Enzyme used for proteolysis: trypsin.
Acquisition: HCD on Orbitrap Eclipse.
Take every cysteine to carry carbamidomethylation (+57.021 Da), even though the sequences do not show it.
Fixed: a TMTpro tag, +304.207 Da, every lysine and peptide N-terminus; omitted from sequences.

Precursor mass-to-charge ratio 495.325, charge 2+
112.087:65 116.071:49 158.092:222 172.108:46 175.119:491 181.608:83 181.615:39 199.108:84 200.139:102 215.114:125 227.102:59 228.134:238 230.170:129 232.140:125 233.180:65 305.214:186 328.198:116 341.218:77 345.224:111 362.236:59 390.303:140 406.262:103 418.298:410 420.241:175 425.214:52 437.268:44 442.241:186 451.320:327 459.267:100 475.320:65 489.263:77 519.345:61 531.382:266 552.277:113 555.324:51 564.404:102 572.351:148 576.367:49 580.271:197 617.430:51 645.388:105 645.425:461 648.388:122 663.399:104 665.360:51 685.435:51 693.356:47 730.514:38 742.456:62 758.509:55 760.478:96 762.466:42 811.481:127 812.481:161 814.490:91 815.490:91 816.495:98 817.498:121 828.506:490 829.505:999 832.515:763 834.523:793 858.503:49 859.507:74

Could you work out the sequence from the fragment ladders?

A neutral mass of 988.635 Da follows from the precursor at m/z 495.325 with charge 2+.

y ions: C-terminus first, starting mass water plus a proton (19.018):
y1 175.119: +156.101 = R
y2 232.140: +57.021 = G
y3 345.224: +113.084 = L/I
y? 572.351: +227.127 = a gap, perhaps A + R, or L/I + N, or Q + V
Remaining mass between the last y ion and MH+: 417.29 = L/I with the terminal +304.21

The b-ion series, read from the N-terminus, with a start of 1.007 (one proton):
b1 418.298: +417.291 = L/I with the terminal +304.21
b2 475.320: +57.022 = G
b4 645.425: +170.105 = a gap, perhaps A + V, or G + L/I
b5 758.509: +113.084 = L/I
Subtracting water and the last b ion from MH+: 213.12 = a gap, perhaps G + R, or N + V

The steps fix LG(170.105 Da)LGR, where a mass stands for residues that they leave open. I and L are not distinguished.

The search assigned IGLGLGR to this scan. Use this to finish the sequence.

- LG: calculated 170.106, observed 170.105
Total: 988.635 Da calculated, 988.635 Da from the precursor.

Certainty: fairly high, 95%
Assignments:
* 112.087 = immonium R-NH3
* 158.092 = y1-NH3
* 175.119 = y1
* 215.114 = y2-NH3
* 228.134 = int. GLG
* 232.140 = y2
* 305.214 = intact tag
* 328.198 = y3-NH3
* 341.218 = int. GLGL
* 345.224 = y3
* 390.303 = a1
* 418.298 = b1
* 475.320 = b2
* 555.324 = y6-NH3
* 572.351 = y6
* 617.430 = a4
* 645.425 = b4
* 730.514 = a5
* 758.509 = b5